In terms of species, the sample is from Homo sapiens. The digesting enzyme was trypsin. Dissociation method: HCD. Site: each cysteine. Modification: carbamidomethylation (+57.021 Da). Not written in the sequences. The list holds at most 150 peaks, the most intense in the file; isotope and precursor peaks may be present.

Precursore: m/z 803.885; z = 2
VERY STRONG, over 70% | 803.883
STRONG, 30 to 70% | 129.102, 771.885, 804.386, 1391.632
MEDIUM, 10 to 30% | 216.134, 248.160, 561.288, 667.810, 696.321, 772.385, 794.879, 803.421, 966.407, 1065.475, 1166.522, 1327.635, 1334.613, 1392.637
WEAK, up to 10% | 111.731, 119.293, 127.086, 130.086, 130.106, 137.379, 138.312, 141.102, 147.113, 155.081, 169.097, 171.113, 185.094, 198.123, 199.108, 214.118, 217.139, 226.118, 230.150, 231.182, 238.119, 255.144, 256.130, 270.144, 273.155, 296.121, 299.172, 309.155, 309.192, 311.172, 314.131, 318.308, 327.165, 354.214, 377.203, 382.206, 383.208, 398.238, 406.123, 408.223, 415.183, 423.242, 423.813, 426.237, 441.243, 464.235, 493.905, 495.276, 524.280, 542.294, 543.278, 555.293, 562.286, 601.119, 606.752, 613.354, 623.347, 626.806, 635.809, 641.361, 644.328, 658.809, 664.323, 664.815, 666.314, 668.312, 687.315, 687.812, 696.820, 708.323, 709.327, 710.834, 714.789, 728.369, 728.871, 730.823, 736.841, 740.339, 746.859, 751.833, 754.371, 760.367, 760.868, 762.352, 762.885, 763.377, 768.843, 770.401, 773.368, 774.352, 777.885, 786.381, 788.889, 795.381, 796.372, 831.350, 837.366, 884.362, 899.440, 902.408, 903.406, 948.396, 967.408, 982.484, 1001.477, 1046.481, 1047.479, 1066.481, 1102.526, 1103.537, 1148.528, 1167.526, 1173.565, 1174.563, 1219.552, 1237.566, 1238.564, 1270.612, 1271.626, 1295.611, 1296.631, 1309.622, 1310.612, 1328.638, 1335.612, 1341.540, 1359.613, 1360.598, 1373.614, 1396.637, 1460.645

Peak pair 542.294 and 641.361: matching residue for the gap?
The spacing comes out at 99.067. That corresponds to valine (V), residue mass 99.068.

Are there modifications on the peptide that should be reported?
Yep: oxidation on M10.

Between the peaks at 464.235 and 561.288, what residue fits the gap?
The spacing comes out at 97.053. That corresponds to proline (P), residue mass 97.053.

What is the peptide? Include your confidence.
* SKGPATVEEM[Oxidation]PSETK [0.99]

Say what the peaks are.
803.883 = precursor 2+, 804.386 = precursor 2+ M+1, 771.885 = precursor-CH4SO 2+, 129.102 = y1-H2O, 1391.632 = y13, 772.385 = precursor-CH4SO 2+ M+1, 216.134 = b2, 561.288 = y5, 1327.635 = y13-CH4SO, 966.407 = y8, 1166.522 = y10, 1065.475 = y9, 248.160 = y2, 696.321 = y13 2+, 794.879 = precursor-H2O 2+, 1392.637 = y13 M+1, 1334.613 = y12, 667.810 = y12 2+, 1237.566 = y11, 837.366 = y7, 902.408 = y8-CH4SO, 1328.638 = y13-CH4SO M+1, 1046.481 = b10, 708.323 = y6, 1102.526 = y10-CH4SO, 1270.612 = y12-CH4SO, 1001.477 = y9-CH4SO, 155.081 = int GP, 198.123 = b2-H2O, 760.367 = y14 2+, 226.118 = int GPA, 147.113 = y1, 1167.526 = y10 M+1, 273.155 = b3, 327.165 = int GPAT, 696.820 = y13 2+ M+1, 542.294 = b6, 795.381 = precursor-H2O 2+ M+1, 1359.613 = b13, 1335.612 = y12 M+1, 255.144 = b3-H2O, 687.315 = y13-H2O 2+, 668.312 = y12 2+ M+1, 441.243 = b5, 728.369 = y14-CH4SO 2+, 967.408 = y8 M+1, 1066.481 = y9 M+1, 641.361 = b7, 664.323 = y13-CH4SO 2+, 127.086 = int GP-CO, 141.102 = int PA-CO, 644.328 = y6-CH4SO, 773.368 = y7-CH4SO, 635.809 = y12-CH4SO 2+, 524.280 = b6-H2O, 1173.565 = y11-CH4SO, 899.440 = b9, 1295.611 = b13-CH4SO, 1271.626 = y12-CH4SO M+1, 1373.614 = y13-H2O, 199.108 = b2-NH3, 760.868 = y14 2+ M+1, 1047.479 = b10 M+1, 562.286 = y5 M+1, 948.396 = y8-H2O, 982.484 = b10-CH4SO, 728.871 = y14-CH4SO 2+ M+1, 623.347 = b7-H2O, 770.401 = b8, 658.809 = y12-H2O 2+, 270.144 = int PAT, 377.203 = y3, 169.097 = int PA, 1238.564 = y11 M+1, 230.150 = y2-H2O, 1103.537 = y10-CH4SO M+1, 903.406 = y8-CH4SO M+1, 130.086 = y1-NH3, 415.183 = int PSET, 464.235 = y4, 217.139 = b2 M+1, 687.812 = y13-H2O 2+ M+1, 709.327 = y6 M+1, 543.278 = y5-H2O, 1174.563 = y11-CH4SO M+1, 354.214 = int KGPA, 1460.645 = b14, 1219.552 = y11-H2O, 256.130 = b3-NH3, 130.106 = y1-H2O M+1

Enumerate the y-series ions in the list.
y1, y2, y3, y4, y5, y6, y7, y8, y9, y10, y11, y12, y13 and y14.

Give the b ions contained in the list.
b2, b3, b5, b6, b7, b8, b9, b10, b13 and b14.